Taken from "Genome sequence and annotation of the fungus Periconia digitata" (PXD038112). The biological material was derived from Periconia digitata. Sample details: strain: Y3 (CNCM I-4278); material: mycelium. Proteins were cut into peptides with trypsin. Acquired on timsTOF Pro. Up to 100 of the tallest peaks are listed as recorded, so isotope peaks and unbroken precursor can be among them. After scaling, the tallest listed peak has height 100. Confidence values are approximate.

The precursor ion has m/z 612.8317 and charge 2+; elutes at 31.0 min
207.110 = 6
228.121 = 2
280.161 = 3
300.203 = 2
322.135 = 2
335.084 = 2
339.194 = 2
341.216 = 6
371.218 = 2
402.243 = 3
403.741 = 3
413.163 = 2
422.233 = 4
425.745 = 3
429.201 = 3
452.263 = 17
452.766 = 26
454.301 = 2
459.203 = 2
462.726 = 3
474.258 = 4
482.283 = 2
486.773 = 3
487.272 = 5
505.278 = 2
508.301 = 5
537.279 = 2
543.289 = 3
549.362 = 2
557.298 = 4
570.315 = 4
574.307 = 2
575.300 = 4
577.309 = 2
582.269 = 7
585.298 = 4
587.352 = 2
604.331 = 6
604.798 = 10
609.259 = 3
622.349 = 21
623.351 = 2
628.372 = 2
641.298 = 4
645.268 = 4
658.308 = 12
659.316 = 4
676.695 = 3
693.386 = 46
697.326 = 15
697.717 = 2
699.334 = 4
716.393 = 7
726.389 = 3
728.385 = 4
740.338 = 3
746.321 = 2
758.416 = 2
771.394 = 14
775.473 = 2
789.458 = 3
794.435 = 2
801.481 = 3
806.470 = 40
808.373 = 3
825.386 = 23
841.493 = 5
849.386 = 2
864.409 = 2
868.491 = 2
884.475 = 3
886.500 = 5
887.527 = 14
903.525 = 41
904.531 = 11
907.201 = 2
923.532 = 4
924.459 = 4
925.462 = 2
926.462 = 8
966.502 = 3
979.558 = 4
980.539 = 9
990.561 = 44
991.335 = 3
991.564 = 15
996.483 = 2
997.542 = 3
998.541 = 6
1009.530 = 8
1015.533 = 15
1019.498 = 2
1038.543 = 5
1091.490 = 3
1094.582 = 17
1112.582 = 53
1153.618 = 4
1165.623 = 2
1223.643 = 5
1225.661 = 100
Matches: {"AYSPLAGGFLTK": "high, 99%"}
Modifications: none | Precursor mass error: -5.0 ppm | Cleavages seen: 8 of 11 | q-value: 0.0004 | Measured neutral mass: 1223.649 Da | Termini: one end was not made by the enzyme
What each peak is: 508.301 (y4), 622.349 (y6), 693.386 (y7), 806.470 (y8), 403.741 (y8 2+), 903.525 (y9), 452.263 (y9 2+), 990.561 (y10), 1153.618 (y11), 577.309 (y11 2+), 322.135 (b3), 864.409 (b9), 789.458 (y8-NH3), 886.500 (y9-NH3), 486.773 (y10-H2O 2+), 487.272 (y10-NH3 2+), 585.298 (b6-H2O), 699.334 (b8-H2O), 207.110 (a2), 604.331 (p-NH3 2+), 543.289 (int(PLAGGF)), 623.351 (y6 isotope), 904.531 (y9 isotope), 991.564 (y10 isotope)